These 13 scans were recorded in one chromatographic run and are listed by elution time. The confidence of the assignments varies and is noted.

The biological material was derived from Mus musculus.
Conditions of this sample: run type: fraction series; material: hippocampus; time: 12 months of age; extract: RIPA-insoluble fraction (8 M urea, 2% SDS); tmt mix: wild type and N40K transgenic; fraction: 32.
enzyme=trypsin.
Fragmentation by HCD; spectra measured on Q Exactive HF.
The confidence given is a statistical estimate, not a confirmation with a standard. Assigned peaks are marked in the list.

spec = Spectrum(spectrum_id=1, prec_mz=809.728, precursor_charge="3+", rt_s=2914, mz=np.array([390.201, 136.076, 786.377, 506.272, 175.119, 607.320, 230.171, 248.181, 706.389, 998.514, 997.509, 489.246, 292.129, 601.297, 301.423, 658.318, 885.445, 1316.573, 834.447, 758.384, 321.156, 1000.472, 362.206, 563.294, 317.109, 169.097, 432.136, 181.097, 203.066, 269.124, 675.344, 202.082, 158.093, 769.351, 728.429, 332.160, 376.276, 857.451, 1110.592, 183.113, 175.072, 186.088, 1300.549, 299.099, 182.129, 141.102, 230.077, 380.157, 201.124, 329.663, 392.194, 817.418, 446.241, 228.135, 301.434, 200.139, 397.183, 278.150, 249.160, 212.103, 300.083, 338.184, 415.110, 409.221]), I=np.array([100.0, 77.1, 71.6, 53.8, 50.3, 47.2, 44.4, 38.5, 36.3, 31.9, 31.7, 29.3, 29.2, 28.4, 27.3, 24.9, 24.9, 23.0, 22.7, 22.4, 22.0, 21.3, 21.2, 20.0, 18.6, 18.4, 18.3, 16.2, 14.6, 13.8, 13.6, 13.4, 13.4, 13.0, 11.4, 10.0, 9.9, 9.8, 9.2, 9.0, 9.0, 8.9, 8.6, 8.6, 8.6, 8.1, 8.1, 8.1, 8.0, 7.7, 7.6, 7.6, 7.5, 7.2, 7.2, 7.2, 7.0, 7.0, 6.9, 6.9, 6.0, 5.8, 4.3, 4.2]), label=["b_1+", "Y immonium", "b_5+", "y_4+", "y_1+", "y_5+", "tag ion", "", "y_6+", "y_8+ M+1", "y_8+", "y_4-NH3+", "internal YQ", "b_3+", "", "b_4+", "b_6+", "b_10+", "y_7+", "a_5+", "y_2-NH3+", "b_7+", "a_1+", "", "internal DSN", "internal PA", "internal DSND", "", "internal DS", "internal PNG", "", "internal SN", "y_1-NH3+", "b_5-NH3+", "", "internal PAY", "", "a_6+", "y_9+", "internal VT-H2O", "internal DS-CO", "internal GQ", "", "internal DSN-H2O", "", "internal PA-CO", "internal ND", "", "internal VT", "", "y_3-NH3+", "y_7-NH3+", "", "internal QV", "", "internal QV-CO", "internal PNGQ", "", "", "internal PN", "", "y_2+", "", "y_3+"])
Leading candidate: [TMT6plex]-C[Carbamidomethyl]PNGQVDSNDIYQVTPAYR at M+1
Confidence: near certain, 99%
Lower-ranked matches: none
Elemental formula: C101[13C]4H161N28[15N]O35S

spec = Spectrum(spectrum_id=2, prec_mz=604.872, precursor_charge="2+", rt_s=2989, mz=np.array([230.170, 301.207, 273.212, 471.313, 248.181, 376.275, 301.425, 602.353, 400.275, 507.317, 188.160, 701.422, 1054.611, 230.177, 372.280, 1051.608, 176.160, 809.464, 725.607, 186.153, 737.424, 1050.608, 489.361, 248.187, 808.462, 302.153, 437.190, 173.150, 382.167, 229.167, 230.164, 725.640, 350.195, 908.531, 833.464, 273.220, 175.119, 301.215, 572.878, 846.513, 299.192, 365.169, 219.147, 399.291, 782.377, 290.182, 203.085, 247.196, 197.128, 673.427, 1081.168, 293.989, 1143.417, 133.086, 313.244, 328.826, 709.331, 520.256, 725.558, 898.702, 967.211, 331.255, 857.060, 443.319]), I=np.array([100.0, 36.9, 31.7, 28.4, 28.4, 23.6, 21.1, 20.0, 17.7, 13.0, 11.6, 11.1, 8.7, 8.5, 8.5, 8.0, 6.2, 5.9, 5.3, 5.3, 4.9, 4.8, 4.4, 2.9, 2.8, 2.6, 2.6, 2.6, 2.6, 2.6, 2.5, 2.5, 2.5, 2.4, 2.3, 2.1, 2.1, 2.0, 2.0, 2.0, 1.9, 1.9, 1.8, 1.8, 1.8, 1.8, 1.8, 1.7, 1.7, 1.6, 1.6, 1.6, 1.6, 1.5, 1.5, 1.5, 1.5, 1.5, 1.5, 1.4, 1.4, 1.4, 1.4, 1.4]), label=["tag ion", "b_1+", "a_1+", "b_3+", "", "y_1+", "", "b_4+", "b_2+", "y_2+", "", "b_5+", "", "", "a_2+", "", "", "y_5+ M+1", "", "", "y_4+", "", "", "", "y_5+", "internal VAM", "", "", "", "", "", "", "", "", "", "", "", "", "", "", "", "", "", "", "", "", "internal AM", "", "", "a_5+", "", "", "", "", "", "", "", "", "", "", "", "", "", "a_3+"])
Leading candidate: [TMT6plex]-AVAMVMK[TMT6plex] at M+1
Confidence: near certain, 98%
Lower-ranked matches: none
Elemental formula: C48[13C]8H100N10[15N]2O12S2

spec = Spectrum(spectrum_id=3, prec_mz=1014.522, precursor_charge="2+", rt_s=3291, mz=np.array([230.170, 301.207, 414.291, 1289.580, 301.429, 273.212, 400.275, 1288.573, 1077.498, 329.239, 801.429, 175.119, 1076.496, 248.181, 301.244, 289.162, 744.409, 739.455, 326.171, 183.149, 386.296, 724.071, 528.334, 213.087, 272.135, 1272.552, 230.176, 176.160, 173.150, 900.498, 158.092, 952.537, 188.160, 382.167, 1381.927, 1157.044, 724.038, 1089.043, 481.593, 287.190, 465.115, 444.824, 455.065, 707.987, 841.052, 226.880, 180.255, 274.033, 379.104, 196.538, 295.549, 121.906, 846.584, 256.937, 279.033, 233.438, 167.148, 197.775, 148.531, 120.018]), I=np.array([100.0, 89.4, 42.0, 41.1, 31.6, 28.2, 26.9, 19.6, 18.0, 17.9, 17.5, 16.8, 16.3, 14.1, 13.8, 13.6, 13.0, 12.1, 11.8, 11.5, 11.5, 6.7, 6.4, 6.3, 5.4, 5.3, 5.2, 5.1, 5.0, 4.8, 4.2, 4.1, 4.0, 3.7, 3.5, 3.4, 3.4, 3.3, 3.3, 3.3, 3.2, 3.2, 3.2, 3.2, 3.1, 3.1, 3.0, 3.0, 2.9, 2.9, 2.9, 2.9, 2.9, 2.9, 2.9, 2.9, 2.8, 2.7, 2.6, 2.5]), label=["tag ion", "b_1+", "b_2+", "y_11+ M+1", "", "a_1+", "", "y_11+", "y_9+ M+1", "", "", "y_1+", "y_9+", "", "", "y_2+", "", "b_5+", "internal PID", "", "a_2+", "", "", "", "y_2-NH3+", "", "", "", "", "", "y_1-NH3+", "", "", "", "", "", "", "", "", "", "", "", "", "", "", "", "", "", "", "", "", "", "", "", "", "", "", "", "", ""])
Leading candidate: [TMT6plex]-ALPIDPDIQNSSEENR at M+1
Confidence: likely, 75%
Lower-ranked matches: none

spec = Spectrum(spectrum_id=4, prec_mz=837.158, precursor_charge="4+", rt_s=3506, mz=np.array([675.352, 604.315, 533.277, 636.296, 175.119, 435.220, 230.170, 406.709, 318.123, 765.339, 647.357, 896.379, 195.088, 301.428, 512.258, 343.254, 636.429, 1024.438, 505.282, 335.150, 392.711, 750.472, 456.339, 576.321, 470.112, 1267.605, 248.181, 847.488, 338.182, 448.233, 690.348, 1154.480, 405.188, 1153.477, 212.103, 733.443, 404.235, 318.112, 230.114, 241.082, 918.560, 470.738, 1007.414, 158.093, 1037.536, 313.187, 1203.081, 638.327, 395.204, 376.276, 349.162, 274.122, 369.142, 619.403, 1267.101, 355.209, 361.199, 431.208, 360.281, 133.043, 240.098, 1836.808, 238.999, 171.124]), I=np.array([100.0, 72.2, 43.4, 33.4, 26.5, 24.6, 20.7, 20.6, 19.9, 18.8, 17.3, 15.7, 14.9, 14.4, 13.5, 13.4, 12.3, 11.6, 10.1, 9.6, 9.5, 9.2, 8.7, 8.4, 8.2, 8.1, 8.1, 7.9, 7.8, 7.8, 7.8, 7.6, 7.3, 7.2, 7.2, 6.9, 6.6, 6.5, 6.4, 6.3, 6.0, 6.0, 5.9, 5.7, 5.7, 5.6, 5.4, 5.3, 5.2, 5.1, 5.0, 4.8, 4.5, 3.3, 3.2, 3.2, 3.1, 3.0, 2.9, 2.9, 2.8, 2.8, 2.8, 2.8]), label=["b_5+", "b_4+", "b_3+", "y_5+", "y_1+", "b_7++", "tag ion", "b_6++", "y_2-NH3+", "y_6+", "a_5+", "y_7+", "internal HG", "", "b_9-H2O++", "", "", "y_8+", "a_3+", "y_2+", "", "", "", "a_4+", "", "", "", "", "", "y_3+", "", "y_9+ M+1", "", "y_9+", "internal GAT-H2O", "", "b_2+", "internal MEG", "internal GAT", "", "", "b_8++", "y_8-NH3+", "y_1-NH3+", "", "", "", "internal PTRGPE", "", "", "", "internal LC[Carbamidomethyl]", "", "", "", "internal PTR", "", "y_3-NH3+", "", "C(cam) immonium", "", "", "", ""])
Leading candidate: [TMT6plex]-SSEAAHGATLPTRGPELSAQEQMEGMLC[Carbamidomethyl]R at M+2
Confidence: likely, 70%
Lower-ranked matches: [TMT6plex]-SSEAAHGATLPTRGPELSAQ[Deamidated]EQMEGMLC[Carbamidomethyl]R at M+1 [long shot, 30%]

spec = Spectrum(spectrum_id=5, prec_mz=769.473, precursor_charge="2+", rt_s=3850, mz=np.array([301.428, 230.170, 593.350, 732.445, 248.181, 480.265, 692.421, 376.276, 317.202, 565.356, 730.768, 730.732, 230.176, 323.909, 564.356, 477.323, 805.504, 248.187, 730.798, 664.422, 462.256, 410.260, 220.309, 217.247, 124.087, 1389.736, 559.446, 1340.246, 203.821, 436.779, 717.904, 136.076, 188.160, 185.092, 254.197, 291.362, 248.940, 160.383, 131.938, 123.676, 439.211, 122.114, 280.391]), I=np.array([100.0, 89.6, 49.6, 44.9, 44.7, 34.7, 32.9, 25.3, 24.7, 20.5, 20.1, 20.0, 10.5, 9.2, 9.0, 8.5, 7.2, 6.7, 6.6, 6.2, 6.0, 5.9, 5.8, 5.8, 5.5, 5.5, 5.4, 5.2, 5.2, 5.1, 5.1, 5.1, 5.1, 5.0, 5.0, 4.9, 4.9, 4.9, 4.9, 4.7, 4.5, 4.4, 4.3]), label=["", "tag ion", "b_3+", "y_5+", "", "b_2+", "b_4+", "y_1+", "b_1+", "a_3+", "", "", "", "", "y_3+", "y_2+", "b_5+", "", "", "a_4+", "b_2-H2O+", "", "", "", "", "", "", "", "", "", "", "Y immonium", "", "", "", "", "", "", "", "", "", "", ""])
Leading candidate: [TMT6plex]-SYLVLPASTK[TMT6plex] at M+1
Confidence: near certain, 99%
Lower-ranked matches: none
Elemental formula: C66[13C]8H123N13[15N]2O19

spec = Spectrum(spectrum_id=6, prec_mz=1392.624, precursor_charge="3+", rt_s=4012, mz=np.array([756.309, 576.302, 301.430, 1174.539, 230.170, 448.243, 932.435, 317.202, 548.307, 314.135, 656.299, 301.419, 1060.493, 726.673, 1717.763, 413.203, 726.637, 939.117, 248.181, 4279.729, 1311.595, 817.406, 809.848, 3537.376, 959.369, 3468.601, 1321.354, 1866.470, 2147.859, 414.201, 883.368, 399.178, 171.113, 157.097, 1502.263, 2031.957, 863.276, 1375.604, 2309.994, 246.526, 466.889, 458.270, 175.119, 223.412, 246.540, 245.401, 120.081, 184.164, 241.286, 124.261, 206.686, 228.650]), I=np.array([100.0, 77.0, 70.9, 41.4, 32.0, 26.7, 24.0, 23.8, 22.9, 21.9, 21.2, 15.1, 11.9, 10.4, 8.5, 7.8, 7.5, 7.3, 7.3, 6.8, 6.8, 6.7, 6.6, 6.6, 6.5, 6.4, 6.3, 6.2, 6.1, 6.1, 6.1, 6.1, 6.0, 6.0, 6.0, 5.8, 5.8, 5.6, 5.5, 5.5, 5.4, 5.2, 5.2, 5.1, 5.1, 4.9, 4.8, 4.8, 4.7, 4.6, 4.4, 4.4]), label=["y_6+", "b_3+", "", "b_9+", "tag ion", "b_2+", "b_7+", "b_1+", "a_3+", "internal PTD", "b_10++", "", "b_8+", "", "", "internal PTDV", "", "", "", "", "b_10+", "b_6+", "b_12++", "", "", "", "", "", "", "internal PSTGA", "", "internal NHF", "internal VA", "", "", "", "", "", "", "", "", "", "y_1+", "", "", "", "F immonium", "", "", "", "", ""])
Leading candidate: [TMT6plex]-SMQPGSDQNHFC[Carbamidomethyl]QPTDVAVEPSTGAVFVSDGYC[Carbamidomethyl]NSR at M+2
Confidence: likely, 75%
Lower-ranked matches: [TMT6plex]-SMQPGSDQNHFC[Carbamidomethyl]QPTDVAVEPSTGAVFVSDGYC[Carbamidomethyl]N[Deamidated]SR at M+1 [long shot, 5%]; [TMT6plex]-SMQPGSDQNHFC[Carbamidomethyl]Q[Deamidated]PTDVAVEPSTGAVFVSDGYC[Carbamidomethyl]NSR at M+1 [long shot, 5%]

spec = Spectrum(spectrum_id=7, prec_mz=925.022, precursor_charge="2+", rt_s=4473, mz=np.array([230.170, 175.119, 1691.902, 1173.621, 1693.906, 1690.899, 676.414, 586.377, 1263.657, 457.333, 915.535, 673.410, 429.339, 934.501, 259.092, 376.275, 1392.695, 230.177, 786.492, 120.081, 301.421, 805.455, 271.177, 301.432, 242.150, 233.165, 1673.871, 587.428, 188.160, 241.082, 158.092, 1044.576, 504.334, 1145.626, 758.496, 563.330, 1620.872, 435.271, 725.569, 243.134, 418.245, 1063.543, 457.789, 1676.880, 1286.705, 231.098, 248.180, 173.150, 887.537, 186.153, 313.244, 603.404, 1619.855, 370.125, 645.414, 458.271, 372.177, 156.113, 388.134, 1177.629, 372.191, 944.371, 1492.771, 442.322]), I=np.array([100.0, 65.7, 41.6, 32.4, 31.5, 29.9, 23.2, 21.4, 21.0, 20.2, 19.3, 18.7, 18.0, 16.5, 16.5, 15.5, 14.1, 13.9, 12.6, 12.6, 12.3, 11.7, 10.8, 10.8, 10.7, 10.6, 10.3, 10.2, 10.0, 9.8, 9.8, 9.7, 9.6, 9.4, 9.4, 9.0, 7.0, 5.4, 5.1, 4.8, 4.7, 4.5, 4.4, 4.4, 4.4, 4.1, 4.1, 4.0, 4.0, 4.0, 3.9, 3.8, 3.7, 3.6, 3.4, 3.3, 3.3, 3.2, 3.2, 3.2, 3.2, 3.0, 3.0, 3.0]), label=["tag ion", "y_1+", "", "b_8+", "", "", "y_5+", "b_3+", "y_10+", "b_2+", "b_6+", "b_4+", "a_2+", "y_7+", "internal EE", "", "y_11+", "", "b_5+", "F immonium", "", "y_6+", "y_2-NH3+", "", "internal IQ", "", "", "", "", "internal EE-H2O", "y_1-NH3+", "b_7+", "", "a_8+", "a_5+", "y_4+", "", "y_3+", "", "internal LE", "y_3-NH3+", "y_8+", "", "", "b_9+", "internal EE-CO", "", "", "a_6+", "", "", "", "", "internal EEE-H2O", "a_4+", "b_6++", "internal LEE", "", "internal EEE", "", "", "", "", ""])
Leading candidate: K[TMT6plex]VESLEEEIQFLR
Confidence: very likely, 90%
Lower-ranked matches: [TMT6plex]-KVESLEEEIQFLR [long shot, 10%]
Elemental formula: C80[13C]4H138N19[15N]O26

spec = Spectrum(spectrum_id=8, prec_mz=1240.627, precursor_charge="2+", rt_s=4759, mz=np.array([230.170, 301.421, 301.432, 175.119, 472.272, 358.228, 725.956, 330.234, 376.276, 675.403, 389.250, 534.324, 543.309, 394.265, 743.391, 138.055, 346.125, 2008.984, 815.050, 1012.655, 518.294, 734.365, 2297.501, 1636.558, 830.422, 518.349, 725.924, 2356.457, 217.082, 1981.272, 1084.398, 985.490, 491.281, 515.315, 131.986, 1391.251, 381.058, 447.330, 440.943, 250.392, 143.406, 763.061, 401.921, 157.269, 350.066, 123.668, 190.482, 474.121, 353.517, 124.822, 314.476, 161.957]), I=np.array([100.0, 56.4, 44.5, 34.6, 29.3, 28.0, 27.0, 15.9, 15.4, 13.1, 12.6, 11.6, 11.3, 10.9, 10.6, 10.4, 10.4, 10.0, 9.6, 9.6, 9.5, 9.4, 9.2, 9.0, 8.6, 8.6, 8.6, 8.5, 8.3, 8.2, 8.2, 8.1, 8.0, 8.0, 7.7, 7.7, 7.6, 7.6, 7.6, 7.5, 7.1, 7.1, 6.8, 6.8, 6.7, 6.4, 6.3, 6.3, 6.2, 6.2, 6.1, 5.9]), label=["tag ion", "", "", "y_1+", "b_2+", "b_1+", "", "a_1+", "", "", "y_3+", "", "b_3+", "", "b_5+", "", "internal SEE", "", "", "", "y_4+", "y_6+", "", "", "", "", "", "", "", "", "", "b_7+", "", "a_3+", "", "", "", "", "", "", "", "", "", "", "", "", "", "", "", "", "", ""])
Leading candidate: [TMT6plex]-QNAAEQNANQIFSVSEEITR at M+2
Confidence: likely, 80%
Lower-ranked matches: none

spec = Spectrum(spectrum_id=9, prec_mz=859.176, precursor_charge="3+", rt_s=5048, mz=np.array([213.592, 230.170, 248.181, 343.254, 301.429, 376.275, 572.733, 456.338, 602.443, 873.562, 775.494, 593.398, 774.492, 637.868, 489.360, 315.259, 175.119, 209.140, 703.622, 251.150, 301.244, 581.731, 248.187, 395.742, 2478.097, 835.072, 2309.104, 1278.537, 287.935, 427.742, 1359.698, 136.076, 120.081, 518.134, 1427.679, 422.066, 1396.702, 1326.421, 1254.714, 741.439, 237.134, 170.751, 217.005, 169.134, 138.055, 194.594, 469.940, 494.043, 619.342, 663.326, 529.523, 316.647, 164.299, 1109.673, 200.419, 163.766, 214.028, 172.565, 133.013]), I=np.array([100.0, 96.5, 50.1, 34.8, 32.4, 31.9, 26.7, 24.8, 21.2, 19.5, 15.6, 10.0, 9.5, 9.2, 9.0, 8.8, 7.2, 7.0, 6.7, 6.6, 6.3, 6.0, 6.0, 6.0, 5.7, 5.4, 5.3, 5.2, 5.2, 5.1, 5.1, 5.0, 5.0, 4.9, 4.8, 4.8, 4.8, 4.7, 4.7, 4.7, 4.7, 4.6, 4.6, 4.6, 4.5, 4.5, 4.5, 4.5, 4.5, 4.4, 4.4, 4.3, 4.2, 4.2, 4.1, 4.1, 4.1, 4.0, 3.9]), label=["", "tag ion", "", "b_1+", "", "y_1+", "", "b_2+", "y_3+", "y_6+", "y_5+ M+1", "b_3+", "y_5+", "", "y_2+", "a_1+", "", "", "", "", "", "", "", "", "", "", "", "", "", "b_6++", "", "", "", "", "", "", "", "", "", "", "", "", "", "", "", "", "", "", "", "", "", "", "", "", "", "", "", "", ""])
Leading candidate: [TMT6plex]-ILHGGM[Oxidation]VAQQGLLHVGDIIK[TMT6plex] at M+2
Confidence: very likely, 90%
Lower-ranked matches: none
Elemental formula: C110[13C]8H199N29[15N]2O30S

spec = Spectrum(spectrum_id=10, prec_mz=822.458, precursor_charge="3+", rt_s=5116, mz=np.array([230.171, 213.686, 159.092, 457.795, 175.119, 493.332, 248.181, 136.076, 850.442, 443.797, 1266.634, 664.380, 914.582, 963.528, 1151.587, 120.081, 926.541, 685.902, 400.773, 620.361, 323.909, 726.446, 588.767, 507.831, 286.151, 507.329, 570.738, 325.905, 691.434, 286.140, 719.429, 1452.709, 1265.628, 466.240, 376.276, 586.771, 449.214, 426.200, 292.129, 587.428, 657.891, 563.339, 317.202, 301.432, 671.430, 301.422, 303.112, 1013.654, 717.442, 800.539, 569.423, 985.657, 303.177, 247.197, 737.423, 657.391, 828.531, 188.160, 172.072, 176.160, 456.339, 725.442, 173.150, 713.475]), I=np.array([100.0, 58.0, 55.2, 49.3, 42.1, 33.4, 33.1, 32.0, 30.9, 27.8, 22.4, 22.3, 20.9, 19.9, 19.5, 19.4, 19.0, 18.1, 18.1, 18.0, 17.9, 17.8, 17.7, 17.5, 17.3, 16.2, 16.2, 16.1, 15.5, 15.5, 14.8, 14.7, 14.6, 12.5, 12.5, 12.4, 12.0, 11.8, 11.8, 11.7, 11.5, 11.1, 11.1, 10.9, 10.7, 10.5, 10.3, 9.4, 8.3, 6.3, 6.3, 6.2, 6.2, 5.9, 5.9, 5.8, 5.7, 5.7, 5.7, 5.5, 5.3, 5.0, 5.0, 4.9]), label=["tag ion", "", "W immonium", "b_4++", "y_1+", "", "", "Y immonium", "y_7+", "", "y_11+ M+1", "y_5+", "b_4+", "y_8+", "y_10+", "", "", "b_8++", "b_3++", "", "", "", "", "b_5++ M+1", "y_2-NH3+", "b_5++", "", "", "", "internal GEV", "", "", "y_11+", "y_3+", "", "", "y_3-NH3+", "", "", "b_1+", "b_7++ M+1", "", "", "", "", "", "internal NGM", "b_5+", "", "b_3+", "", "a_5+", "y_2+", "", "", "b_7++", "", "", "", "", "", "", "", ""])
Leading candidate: [TMT6plex]-K[TMT6plex]VNNVWNGMIGEVVYQR at M+1
Confidence: near certain, 99%
Lower-ranked matches: none
Elemental formula: C105[13C]8H180N28[15N]2O29S

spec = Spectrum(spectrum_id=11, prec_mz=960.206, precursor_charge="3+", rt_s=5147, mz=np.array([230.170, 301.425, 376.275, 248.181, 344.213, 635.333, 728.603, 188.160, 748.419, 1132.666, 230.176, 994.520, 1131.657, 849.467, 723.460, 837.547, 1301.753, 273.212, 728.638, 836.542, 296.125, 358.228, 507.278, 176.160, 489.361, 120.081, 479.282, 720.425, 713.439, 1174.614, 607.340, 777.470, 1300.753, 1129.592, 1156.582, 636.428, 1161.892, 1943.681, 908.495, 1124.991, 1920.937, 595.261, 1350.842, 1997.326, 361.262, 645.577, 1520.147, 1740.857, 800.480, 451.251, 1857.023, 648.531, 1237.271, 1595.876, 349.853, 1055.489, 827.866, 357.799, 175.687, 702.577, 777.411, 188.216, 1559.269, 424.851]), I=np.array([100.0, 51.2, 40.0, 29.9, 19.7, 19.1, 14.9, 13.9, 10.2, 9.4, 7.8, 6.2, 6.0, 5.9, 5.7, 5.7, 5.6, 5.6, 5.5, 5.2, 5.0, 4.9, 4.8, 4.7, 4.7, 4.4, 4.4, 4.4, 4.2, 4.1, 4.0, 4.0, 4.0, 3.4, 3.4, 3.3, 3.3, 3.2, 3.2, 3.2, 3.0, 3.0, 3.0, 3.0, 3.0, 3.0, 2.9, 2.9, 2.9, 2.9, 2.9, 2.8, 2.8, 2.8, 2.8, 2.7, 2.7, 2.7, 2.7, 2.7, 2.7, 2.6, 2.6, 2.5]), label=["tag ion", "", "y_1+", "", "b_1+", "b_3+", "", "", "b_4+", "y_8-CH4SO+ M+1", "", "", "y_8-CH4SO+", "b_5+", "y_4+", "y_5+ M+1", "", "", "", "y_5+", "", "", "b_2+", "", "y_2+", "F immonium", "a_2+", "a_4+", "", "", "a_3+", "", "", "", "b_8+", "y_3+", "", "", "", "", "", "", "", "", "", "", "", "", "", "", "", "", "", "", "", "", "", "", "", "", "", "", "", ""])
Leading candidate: [TMT6plex]-NYQLTSGYK[TMT6plex]PAPM[Oxidation]DLSFIK[TMT6plex] at M+2
Confidence: likely, 80%
Lower-ranked matches: [TMT6plex]-NYQLTSGYK[TMT6plex]P[Oxidation]APMDLSFIK[TMT6plex] at M+2 [long shot, 10%]; [TMT6plex]-NYQLTSGYK[TMT6plex]PAP[Oxidation]MDLSFIK[TMT6plex] at M+2 [long shot, 10%]

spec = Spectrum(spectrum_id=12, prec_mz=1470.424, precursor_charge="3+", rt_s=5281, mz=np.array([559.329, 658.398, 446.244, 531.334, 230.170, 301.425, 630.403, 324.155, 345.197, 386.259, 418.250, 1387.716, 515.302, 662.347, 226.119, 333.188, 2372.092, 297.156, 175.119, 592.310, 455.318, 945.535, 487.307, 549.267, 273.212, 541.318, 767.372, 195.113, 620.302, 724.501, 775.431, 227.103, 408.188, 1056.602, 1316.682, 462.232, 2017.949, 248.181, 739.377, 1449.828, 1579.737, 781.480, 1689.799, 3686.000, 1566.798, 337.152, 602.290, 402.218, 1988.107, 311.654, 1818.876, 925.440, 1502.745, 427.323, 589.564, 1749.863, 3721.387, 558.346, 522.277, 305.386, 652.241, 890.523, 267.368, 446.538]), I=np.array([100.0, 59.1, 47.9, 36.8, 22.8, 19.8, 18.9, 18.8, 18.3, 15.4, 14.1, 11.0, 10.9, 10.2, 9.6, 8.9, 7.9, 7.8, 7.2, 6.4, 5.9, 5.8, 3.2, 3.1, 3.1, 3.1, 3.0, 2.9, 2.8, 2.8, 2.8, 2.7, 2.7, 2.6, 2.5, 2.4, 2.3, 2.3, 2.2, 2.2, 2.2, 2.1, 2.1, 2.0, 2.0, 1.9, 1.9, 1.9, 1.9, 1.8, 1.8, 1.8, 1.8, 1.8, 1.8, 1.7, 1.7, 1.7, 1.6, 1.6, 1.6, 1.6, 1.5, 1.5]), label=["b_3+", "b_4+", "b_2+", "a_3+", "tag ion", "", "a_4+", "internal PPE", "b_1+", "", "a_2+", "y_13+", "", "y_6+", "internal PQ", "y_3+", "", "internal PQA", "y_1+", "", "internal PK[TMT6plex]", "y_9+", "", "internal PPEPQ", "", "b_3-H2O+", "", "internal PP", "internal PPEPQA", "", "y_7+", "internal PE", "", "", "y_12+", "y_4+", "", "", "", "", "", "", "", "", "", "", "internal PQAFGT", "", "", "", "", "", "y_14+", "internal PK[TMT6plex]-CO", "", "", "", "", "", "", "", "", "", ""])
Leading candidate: [TMT6plex]-DTLVPPEPQAFGTPK[TMT6plex]PQEAEQGEDANQEAVLSLEASR at M+2
Confidence: toss-up, 60%
Lower-ranked matches: [TMT6plex]-DTLVPPEPQAFGTPK[TMT6plex]PQEAEQ[Deamidated]GEDANQEAVLSLEASR at M+1 [long shot, 25%]; [TMT6plex]-DTLVPPEPQAFGTPK[TMT6plex]PQ[Deamidated]EAEQGEDANQEAVLSLEASR at M+1 [long shot, 5%]

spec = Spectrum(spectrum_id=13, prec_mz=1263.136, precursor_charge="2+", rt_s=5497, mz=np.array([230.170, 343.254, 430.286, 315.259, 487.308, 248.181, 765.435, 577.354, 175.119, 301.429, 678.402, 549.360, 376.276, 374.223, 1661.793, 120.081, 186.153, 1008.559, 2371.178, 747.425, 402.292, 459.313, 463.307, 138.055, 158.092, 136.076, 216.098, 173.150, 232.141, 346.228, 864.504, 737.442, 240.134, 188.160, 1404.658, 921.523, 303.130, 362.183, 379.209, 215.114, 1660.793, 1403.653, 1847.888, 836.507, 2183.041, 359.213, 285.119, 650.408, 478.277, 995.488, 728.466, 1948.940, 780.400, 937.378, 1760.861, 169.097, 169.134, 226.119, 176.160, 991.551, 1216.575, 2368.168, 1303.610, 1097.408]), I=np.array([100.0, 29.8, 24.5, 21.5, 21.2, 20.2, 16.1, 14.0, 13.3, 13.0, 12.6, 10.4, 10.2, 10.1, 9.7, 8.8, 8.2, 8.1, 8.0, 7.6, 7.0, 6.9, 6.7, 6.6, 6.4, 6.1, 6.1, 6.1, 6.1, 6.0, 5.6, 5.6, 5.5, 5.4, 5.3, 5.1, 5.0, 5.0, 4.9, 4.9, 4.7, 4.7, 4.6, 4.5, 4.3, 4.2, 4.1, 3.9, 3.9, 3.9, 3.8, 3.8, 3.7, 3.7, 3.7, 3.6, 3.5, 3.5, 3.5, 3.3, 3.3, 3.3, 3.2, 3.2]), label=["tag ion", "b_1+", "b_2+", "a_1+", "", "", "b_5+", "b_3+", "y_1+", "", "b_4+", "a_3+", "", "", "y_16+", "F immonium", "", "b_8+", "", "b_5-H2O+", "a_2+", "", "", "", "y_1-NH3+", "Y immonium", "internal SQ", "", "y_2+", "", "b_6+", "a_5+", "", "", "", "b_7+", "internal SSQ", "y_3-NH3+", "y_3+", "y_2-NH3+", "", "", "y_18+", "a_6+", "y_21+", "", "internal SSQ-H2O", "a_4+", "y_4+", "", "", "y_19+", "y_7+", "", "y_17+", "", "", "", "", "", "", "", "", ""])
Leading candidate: [TMT6plex]-LSFTSVGSITSGYSQ[Deamidated]SSQVFGR
Confidence: toss-up, 60%
Lower-ranked matches: none